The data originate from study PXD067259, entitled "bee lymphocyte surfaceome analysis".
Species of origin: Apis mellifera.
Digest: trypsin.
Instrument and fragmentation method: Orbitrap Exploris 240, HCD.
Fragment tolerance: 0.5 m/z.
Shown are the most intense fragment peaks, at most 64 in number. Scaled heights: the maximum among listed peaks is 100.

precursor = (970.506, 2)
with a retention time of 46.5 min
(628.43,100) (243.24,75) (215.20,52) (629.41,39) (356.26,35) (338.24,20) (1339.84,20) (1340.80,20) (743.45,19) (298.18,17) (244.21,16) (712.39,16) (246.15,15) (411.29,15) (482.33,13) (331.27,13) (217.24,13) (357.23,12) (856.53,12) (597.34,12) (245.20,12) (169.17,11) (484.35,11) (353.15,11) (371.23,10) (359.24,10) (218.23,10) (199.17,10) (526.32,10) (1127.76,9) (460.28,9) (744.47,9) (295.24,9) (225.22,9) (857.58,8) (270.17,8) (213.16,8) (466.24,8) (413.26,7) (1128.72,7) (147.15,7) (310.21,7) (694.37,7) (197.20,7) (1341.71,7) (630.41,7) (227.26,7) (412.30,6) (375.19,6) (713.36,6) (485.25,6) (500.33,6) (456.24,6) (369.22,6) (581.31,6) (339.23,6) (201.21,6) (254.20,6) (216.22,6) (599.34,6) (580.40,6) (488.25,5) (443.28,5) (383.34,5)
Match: EIIMNPDGTIIDPAELAK [0.99]
Formula: C85H142N20O29S; Calculated monoisotopic mass: 1938.9972 Da; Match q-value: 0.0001; From protein: Uncharacterized protein LOC725061 (LOC725061, A0A7M7LKI9); Residues: 751-768; Stretches of unproven order: E1-I2, M4-N5, P6-D7, G8-I10, P13-A14
Fragment assignments:
mz,ion
628.43,y6
243.24,b2
215.20,a2
629.41,y6 iso1
356.26,b3
338.24,b3-H2O
1339.84,y13
1340.80,y13 iso1
743.45,y7
331.27,y3
357.23,b3 iso1
856.53,y8
218.23,y2
1127.76,y11
460.28,y4
744.47,y7 iso1
225.22,b2-H2O
857.58,y8 iso1
1128.72,y11 iso1
147.15,y1
201.21,y2-NH3
443.28,y4-NH3